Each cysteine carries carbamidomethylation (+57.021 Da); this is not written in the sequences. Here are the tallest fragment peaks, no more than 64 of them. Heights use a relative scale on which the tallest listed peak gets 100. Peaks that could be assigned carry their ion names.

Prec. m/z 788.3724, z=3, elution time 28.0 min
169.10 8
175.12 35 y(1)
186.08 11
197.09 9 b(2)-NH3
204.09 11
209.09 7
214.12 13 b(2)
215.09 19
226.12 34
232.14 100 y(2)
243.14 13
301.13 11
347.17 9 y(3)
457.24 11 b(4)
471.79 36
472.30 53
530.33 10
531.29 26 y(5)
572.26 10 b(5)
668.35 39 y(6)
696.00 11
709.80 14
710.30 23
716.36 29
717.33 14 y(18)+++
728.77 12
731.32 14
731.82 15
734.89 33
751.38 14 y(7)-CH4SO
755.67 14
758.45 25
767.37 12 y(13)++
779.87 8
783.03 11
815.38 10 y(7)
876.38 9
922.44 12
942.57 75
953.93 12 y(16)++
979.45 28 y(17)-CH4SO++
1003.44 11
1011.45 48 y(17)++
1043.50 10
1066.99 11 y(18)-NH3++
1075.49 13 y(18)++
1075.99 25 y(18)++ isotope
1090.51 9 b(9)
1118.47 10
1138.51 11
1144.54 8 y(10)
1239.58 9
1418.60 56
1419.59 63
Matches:
  VNKDDEEFIESNKM[+15.9949]HAIN[+0.9840]GR, secure, 99%
PTMs: oxidation on M14 and deamidation on N18; Calculated monoisotopic mass: 2362.0859 Da; Mass error: +4.0 ppm; Intensity explained: 40%; Backbone bonds with an ion: 13 of 19; Protein match: Ceruloplasmin (CP, P00450); Residues: 945-964; Organism: Homo sapiens; Observed mass: 2362.095 Da; Order taken from the database: V1-N2, F8-I9, S11-K13, A16-I17

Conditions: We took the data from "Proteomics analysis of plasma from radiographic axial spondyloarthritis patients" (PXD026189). The sample was taken from Homo sapiens. Sample details: material: depleted plasma; treatment: adalimumab; clinical group: axial spondyloarthritis, non-responder. Digestion enzyme: trypsin. The measurements were made on Q Exactive HF.